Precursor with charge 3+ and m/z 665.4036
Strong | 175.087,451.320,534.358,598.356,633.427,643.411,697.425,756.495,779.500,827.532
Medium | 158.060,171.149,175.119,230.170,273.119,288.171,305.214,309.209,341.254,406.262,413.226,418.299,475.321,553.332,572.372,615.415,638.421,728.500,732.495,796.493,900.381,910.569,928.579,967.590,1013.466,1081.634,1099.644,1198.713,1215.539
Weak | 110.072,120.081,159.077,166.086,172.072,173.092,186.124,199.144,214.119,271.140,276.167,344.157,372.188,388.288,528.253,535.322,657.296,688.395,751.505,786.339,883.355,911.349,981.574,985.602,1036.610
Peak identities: {"643.411": "b4", "756.495": "b5", "827.532": "b6", "633.427": "y3-CH4SO", "534.358": "y2-CH4SO", "697.425": "y3", "451.320": "y1", "598.356": "y2", "1198.713": "b10", "732.495": "y4-CH4SO", "1099.644": "b9", "418.299": "b1", "475.321": "b2", "967.590": "b8-H2O", "796.493": "y4", "928.579": "b7", "910.569": "b7-H2O", "273.119": "int. TGN", "1081.634": "b9-H2O", "305.214": "tag ion", "572.372": "b3", "615.415": "a4", "171.149": "int. VV-CO", "728.500": "a5", "173.092": "int. AT", "172.072": "int. GN", "985.602": "b8", "344.157": "int. ATGN", "271.140": "int. GNV", "186.124": "int. NV-CO", "199.144": "int. VV", "372.188": "int. TGNV", "159.077": "int. TG", "214.119": "int. NV"}
Top candidate: (tmtpro)-LGPALATGNVVVM(ox)K(tmtpro)
Confidence: secure, 99%
Modifications: a TMTpro tag on the N-terminus, oxidation on M13 and a TMTpro tag on K14 | Calculated monoisotopic mass: 1993.1891 Da | Precursor error: -0.1 ppm | Explained intensity: 64% | Cleavages seen: 13 of 13 | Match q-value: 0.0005 | Protein's organism: Homo sapiens | Neutral mass: 1993.189 Da

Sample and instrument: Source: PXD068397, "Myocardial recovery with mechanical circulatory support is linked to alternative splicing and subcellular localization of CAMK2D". The biological source of the sample is Homo sapiens. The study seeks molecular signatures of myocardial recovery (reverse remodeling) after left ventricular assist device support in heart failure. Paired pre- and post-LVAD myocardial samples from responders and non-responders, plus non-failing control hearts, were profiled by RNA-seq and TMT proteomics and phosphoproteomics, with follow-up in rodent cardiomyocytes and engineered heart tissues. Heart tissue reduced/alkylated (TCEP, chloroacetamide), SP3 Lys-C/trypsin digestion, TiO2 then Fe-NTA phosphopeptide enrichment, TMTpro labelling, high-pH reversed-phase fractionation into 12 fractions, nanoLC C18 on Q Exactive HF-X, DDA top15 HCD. Protease: trypsin. Instrument | Q Exactive HF-X. Charge deconvolution was applied to those fragments whose charge was readable.